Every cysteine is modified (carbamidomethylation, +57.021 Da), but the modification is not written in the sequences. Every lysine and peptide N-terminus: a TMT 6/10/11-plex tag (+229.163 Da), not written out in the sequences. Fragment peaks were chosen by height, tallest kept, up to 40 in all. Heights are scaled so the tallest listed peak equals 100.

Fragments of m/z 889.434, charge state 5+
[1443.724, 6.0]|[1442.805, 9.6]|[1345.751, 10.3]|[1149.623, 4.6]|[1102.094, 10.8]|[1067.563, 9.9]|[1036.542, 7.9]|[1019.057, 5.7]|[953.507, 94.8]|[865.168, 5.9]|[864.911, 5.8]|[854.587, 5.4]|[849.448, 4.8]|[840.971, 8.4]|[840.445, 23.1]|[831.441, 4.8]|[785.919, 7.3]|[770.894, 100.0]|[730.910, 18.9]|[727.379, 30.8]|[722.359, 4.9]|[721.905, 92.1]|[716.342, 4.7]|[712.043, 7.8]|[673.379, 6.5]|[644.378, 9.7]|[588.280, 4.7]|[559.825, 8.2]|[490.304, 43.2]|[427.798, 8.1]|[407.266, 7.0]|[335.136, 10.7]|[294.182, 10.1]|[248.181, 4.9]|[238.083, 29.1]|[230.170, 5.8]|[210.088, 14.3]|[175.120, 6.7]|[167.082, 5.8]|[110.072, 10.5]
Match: IAKT(ph)PS(ph)PPEEPS(ph)PLPS(ph)PTASPNHTLAPASPAPVRPR
Posterior probability: 35%
Next best: IAKT(ph)PS(ph)PPEEPS(ph)PLPSPTAS(ph)PNHTLAPASPAPVRPR (10%); something unlisted (55%)
Same sequence; the site is what is uncertain.
Precursor neutral mass: 4442.134 Da
Matched peaks, assuming the first:
1102.09  y22-H3PO4^2+
110.07  immonium H
840.97  y16^2+
559.83  y11^2+
427.80  b4-H3PO4^2+
785.92  b10-H3PO4^2+
175.12  y1
230.17  whole tag
1019.06  y20^2+
854.59  b4-H3PO4

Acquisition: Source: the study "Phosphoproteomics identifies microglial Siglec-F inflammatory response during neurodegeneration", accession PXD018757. Taxon: Mus musculus. The sample: method: TMT labelled, phosphopeptide enrichment, LC-MS/MS. The proteins underwent trypsin digestion. The technique used to fragment the peptides was HCD.